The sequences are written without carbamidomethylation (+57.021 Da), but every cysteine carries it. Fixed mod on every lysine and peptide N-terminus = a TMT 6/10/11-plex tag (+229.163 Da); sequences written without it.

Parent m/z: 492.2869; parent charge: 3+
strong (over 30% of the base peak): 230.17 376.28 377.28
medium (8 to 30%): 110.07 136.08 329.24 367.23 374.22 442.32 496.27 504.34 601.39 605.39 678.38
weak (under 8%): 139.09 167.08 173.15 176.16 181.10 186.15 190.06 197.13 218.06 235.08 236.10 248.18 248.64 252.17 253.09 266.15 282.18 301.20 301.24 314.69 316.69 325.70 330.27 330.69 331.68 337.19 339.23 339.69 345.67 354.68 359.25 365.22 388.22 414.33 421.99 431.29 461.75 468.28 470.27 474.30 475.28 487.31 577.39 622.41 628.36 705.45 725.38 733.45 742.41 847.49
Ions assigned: y1+ (376.28), y3+ (628.36), y3++ (314.69), y4+ (742.41), b1+ (329.24), b2+ (442.32), b3+ (605.39), b4+ (733.45), b5+ (847.49), y1-NH3+ (359.25), y4-NH3+ (725.38), a1+ (301.24), a2+ (414.33), a3+ (577.39), a4+ (705.45), immonium H (110.07), immonium Y (136.08), intact tag (230.17)
Ranked matches:
- VIYQNHN(+0.98)K, probability 99%
Theoretical neutral mass: 1473.8346 Da
Matched intensity: 45%
Cleavages seen: 6 of 7
From protein: Neural cell adhesion molecule L1 (L1cam, P11627)
Protein's organism: Mus musculus
Precursor neutral mass: 1473.839 Da
Residues the ladder does not order: H6-N7

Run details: Sample species: Mus musculus. Sample details: strain: C57BL/6J; material: pancreatic islets.